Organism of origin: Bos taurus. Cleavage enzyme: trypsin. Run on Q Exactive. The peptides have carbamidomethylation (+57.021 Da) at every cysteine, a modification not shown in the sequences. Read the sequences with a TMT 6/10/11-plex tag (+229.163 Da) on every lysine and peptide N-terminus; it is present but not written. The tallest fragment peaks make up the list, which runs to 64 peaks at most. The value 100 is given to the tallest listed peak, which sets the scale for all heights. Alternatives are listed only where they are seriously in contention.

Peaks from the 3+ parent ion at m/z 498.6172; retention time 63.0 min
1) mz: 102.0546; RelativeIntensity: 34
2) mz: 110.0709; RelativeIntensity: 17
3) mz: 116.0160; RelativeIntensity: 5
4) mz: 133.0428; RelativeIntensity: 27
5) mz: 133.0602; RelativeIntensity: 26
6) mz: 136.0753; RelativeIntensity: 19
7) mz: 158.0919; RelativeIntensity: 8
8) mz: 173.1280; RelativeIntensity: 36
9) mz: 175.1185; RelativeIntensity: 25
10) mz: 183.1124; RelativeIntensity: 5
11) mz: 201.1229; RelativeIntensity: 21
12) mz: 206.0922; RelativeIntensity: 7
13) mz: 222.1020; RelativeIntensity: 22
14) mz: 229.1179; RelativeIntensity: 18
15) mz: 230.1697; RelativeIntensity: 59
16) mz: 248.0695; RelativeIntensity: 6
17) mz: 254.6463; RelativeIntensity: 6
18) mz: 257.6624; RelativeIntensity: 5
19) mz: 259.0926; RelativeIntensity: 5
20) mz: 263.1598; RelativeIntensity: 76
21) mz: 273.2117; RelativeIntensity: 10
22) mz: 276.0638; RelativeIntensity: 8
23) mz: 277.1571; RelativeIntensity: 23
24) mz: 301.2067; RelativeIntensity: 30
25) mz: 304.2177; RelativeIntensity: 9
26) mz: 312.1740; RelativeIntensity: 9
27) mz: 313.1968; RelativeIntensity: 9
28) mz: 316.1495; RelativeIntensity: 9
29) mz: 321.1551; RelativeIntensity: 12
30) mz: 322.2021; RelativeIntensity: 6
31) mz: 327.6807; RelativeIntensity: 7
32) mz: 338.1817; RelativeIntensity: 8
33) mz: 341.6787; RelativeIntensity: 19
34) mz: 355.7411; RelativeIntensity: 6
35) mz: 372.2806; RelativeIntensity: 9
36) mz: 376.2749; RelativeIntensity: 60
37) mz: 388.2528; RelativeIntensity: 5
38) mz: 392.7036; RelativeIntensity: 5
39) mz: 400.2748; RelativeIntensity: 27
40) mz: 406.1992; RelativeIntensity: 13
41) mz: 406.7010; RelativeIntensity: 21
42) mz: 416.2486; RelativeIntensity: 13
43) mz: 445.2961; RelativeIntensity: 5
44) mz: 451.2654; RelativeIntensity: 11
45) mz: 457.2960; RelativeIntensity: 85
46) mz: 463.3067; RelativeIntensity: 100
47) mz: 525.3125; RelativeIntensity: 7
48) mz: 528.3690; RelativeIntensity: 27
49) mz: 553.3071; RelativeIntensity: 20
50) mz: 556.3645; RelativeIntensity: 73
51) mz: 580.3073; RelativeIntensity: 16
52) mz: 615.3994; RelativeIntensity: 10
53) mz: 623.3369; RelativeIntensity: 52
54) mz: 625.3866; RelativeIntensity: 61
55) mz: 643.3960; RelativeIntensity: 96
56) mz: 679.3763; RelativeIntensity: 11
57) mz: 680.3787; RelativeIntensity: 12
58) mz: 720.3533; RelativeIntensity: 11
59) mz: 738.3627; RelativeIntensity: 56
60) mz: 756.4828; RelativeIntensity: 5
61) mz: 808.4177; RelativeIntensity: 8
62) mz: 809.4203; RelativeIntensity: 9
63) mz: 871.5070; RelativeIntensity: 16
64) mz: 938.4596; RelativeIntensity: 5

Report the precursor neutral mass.
Taking the proton mass 1.00728 off the m/z and then multiplying by 3 gives 1492.830 Da.

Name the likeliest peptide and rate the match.
AVGVSIDCSK (confidence 0.99)

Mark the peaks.
463.3067 = y2 | 643.3960 = b5 | 457.2960 = b3 | 556.3645 = b4 | 625.3866 = b5-H2O | 376.2749 = y1 | 230.1697 = tag ion | 738.3627 = y4 | 623.3369 = y3 | 173.1280 = internal SI-CO | 301.2067 = b1 | 133.0428 = imm(C(cam)) | 528.3690 = a4 | 400.2748 = b2 | 201.1229 = internal SI | 229.1179 = internal ID | 871.5070 = b7 | 720.3533 = y4-H2O | 273.2117 = a1 | 615.3994 = a5 | 372.2806 = a2 | 316.1495 = internal SID | 312.1740 = y3++ | 276.0638 = internal DC | 248.0695 = internal CS | 445.2961 = y2-H2O | 183.1124 = internal SI-H2O | 756.4828 = b6
Probably co-isolated: WHEEVEIYR, charge 3, m/z 497.26; its peaks: 175.1185 = y1 | 338.1817 = y2 | 451.2654 = y3 | 553.3071 = b2 | 580.3073 = y4 | 679.3763 = y5 | 808.4177 = y6